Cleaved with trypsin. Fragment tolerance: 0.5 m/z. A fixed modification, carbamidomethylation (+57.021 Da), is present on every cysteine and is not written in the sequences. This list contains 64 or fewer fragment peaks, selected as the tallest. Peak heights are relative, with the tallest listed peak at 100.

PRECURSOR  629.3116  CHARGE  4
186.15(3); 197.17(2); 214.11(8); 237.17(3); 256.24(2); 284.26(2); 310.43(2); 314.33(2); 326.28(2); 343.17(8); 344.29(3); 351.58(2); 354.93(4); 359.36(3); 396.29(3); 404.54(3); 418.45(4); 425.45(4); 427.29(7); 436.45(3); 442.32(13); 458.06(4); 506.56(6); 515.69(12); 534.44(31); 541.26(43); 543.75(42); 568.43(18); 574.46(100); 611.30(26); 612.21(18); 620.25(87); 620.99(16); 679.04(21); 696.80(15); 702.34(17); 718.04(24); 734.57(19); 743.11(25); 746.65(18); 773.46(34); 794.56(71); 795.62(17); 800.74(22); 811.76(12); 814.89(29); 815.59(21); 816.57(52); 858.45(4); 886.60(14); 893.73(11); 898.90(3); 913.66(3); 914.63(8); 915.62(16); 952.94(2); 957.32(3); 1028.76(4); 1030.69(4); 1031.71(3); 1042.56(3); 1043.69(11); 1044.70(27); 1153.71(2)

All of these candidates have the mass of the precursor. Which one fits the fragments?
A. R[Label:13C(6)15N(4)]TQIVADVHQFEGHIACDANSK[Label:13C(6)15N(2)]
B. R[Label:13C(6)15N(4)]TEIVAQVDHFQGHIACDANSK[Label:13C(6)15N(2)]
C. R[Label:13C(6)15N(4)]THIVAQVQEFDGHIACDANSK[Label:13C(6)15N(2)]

The answer is A. Looking at matched b and y ions, we get 24 for A, 15 for B and 19 for C.

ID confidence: 0.99
Identified fragments: 427.29 y4 | 214.11 y4 2+ | 702.34 y6 | 773.46 y7 | 886.60 y8 | 679.04 y12 2+ | 743.11 y13 2+ | 811.76 y14 2+ | 574.46 y15 3+ | 396.29 b3 | 794.56 b7 | 893.73 b8 | 1030.69 b9 | 718.04 b12 2+ | 746.65 b13 2+ | 814.89 b14 2+ | 543.75 b14 3+ | 1044.70 b18 2+ | 696.80 b18 3+ | 795.62 b7 M+1